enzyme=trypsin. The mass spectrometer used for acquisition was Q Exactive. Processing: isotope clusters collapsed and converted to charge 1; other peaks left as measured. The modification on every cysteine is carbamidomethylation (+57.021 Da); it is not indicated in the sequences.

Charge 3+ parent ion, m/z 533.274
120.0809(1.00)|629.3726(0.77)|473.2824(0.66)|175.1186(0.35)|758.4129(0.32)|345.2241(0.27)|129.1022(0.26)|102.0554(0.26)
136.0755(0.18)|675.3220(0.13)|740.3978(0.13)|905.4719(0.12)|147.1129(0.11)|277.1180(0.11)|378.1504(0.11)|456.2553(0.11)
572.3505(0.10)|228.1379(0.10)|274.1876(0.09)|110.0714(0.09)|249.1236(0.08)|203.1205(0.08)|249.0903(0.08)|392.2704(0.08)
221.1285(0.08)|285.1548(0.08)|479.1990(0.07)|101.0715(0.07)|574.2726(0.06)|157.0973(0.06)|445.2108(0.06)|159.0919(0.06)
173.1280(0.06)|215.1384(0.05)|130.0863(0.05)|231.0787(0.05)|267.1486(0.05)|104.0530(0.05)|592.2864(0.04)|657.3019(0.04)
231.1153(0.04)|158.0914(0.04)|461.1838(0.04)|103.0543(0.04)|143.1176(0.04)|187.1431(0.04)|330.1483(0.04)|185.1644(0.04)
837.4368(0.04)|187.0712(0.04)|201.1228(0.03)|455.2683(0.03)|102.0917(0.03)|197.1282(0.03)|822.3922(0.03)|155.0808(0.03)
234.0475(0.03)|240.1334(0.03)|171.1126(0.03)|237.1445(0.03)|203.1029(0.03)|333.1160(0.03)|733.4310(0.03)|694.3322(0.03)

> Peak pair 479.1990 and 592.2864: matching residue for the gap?
The difference is 113.0874, which corresponds to leucine or isoleucine (L/I), residue mass 113.0841.

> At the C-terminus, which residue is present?
Arginine [R].

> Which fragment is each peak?
101.0715 -> immonium Q, 102.0554 -> immonium E, 104.0530 -> immonium M, 120.0809 -> immonium F, 129.1022 -> internal GV-CO, 143.1176 -> internal AV-CO, 157.0973 -> internal GV, 158.0914 -> y1-NH3, 171.1126 -> internal AV, 175.1186 -> y1, 187.0712 -> internal EG, 187.1431 -> internal TL-CO, 197.1282 -> internal TL-H2O, 203.1205 -> a2, 215.1384 -> internal TL, 221.1285 -> internal TF-CO, 231.0787 -> internal M(ox)T-H2O, 231.1153 -> b2, 237.1445 -> y4^2, 249.0903 -> internal M(ox)T, 249.1236 -> internal TF, 274.1876 -> y2, 277.1180 -> internal FE, 285.1548 -> internal GVQ, 345.2241 -> y3, 378.1504 -> b3, 455.2683 -> y4-H2O, 456.2553 -> y4-NH3, 461.1838 -> b4-H2O, 473.2824 -> y4, 479.1990 -> b4, 572.3505 -> y5, 574.2726 -> b5-H2O, 592.2864 -> b5, 629.3726 -> y6, 675.3220 -> b6-H2O, 740.3978 -> y7-H2O, 758.4129 -> y7, 822.3922 -> b7-H2O

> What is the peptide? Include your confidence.
MVM(ox)TLTFEGVQAVR
Conf.: strong
Also possible: none found

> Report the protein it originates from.
Brain-type fatty acid-binding protein (fabp7a, Q9I8N9), residues 114 to 127.

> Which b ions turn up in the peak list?
b2, b3, b4 and b5.

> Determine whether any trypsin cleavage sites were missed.
Count: 0.